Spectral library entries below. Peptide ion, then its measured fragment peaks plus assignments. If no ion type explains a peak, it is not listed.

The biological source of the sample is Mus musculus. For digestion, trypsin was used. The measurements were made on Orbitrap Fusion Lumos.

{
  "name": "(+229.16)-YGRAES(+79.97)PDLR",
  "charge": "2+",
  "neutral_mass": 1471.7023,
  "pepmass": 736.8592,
  "peakList": {"687.870": [100, "prec-H3PO4++"], "288.203": [55, "y2+"], "1087.536": [29, "b8-H3PO4+"], "230.170": [15, "whole tag"], "875.456": [15, "b6-H3PO4+"], "175.119": [8, "y1+"], "500.283": [8, "y4+"], "806.434": [5, "b5+"], "569.304": [4, "y5-H3PO4+"], "778.441": [3, "a5+"], "606.356": [2, "b3+"], "789.410": [2, "b5-NH3+"], "544.273": [2, "b8-H3PO4++"], "271.177": [2, "y2-NH3+"], "727.855": [2, "prec-H2O++"]}
}
Confidence: 0.99

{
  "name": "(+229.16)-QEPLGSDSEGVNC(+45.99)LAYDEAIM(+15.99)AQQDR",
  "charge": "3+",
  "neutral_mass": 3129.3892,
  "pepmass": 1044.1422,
  "peakList": {"487.272": [100, "b2+"], "230.170": [84, "whole tag"], "697.409": [81, "b4+"], "956.489": [79, "b7+"], "1229.584": [72, "b10+"], "175.119": [53, "y1+"], "700.338": [47, "y6-CH4SO+"], "617.301": [40, "y5+"], "1172.563": [39, "b9+"], "884.460": [38, "y8-CH4SO+"], "1362.628": [35, "y12-CH4SO+"], "754.431": [35, "b5+"], "813.422": [33, "y7-CH4SO+"], "1013.503": [33, "y9-CH4SO+"], "1128.530": [33, "y10-CH4SO+"], "1291.592": [30, "y11-CH4SO+"], "1328.653": [30, "b11+"], "764.336": [30, "y6+"], "841.461": [27, "b6+"], "358.229": [23, "b1+"], "136.076": [22, "Imm-Y"], "877.422": [21, "y7+"], "546.263": [20, "y4+"], "584.324": [20, "b3+"], "245.077": [16, "int DE"], "1355.587": [16, "y11+"], "264.047": [16, "int NC(+45.99)"]}
}
Confidence: 0.99

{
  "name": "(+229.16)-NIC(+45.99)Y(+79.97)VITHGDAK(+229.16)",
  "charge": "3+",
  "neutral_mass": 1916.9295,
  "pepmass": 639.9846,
  "peakList": {"619.361": [100, "y4+"], "447.313": [51, "y2+"], "948.391": [48, "b5+"], "378.714": [47, "y5++"], "110.071": [44, "Imm-H"], "849.323": [39, "b4+"], "756.420": [29, "y5+"], "230.170": [27, "whole tag"], "457.297": [24, "b2+"], "606.294": [23, "b3+"], "562.340": [22, "y3+"], "1061.475": [21, "b6+"], "376.276": [20, "y1+"], "857.467": [20, "y6+"], "1145.514": [19, "b7-H2O+ iso1"], "1144.511": [18, "b7-H2O+"], "216.042": [16, "Imm-Y(ph)"], "429.237": [15, "y6++"], "344.213": [13, "b1+"], "920.396": [12, "a5+"], "239.114": [11, "int TH"], "195.087": [9, "int HG"], "211.119": [7, "int TH-CO"], "429.302": [6, "a2+"]}
}
Confidence: 0.99